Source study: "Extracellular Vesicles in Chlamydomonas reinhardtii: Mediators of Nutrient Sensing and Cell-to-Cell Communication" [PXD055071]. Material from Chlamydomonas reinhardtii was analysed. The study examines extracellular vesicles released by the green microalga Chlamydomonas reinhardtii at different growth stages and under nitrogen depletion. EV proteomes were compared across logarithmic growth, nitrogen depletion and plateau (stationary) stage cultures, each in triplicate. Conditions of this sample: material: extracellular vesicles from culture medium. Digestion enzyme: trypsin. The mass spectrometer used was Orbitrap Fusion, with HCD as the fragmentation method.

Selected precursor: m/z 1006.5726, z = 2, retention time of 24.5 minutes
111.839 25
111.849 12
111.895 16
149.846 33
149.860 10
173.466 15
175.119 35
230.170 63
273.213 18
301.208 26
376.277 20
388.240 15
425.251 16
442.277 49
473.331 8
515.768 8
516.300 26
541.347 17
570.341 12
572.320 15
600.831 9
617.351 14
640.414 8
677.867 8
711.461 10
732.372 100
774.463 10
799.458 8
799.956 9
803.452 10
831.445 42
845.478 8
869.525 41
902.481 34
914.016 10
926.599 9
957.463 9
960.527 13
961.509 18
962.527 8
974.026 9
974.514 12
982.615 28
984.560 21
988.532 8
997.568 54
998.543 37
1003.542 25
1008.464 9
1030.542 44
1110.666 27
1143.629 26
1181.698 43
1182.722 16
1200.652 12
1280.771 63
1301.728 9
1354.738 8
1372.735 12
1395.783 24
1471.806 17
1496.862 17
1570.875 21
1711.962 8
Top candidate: (tmt)-ASQTDVAQLGTAVVPVAR
How sure: 0.99
Modifications: a TMT 6/10/11-plex tag on the N-terminus; Chemical formula: C84[13C]4H151N24[15N]O28; Monoisotopic mass: 2011.1265 Da; Share of listed intensity explained: 68%; Bonds covered: 15 of 17; Species: Chlamydomonas reinhardtii; Neutral mass: 2011.131 Da; Stretches of unproven order: P15-A17
Explained peaks: 175.119 -> y1; 230.170 -> intact tag; 273.213 -> a1; 301.208 -> b1; 388.240 -> b2; 425.251 -> y4-NH3; 442.277 -> y4; 516.300 -> b3; 541.347 -> y5; 617.351 -> b4; 640.414 -> y6; 711.461 -> y7; 732.372 -> b5; 803.452 -> a6; 831.445 -> b6; 869.525 -> y9; 902.481 -> b7; 982.615 -> y10; 997.568 -> prec-H2O++; 1030.542 -> b8; 1110.666 -> y11; 1143.629 -> b9; 1181.698 -> y12; 1200.652 -> b10; 1280.771 -> y13; 1354.738 -> b12-H2O; 1372.735 -> b12; 1395.783 -> y14; 1471.806 -> b13; 1496.862 -> y15; 1570.875 -> b14; 1711.962 -> y17